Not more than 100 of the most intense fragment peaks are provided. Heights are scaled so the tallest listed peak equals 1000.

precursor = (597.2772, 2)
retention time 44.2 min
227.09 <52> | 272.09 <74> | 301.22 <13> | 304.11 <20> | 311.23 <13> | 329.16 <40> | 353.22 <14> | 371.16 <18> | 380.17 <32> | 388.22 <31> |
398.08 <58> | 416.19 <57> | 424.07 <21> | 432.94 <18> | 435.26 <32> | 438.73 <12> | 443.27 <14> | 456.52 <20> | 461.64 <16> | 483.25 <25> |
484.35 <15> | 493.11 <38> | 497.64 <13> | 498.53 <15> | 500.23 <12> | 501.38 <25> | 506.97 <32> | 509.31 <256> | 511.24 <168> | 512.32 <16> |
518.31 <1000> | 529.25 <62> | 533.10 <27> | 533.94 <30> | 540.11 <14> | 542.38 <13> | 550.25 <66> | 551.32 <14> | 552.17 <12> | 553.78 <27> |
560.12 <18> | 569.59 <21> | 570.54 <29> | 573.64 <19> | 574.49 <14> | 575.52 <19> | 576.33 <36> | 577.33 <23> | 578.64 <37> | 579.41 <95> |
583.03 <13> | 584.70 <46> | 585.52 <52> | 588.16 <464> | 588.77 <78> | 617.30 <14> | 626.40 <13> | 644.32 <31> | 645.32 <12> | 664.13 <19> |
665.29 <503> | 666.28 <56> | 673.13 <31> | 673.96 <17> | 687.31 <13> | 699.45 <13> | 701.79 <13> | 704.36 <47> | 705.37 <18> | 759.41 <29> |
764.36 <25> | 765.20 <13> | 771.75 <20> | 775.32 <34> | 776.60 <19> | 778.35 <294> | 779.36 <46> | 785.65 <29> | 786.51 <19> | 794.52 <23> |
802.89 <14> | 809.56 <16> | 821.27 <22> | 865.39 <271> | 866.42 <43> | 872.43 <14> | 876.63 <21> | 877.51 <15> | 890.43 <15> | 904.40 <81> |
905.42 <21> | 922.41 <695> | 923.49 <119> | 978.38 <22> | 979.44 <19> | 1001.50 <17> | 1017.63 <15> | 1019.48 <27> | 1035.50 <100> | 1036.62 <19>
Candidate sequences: {"SALGSIDDMER": "very high"}
Chemical formula: C47H80N14O20S
Theoretical neutral mass: 1192.5394 Da
Error: +0.4 ppm
Bonds covered: 9 of 10
Protein match: Helicase HerA-like C-terminal domain-containing protein (SAMN02745229_01983, A0A1M5Z3N8)
Position in protein: 387-397
Neutral mass: 1192.540 Da
Order not fixed by the main ion series: M9-E10
Fragment annotation:
y3: 435.26
y4: 550.25
y5: 665.29
y6: 778.35
y7: 865.39
y8: 922.41
y9: 1035.50
y9(2+): 518.31
y10(2+): 553.78
b3: 272.09
b4: 329.16
b5: 416.19
b6: 529.25
b7: 644.32
b8: 759.41
b10: 1019.48
y8-H2O: 904.40
y9-H2O(2+): 509.31
b6-H2O: 511.24
a5: 388.22
precursor-H2O(2+): 588.16
b6-H2O 13C: 512.32
y4 13C: 551.32
b7 13C: 645.32
y5 13C: 666.28
y6 13C: 779.36
y7 13C: 866.42
y8 13C: 923.49
y9 13C: 1036.62

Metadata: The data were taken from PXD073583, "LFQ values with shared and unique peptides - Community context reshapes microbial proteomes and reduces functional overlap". The sample: medium: YCFA medium. The enzyme used for digestion was trypsin. Fragmentation | CID. Fragment tolerance: 0.5 m/z.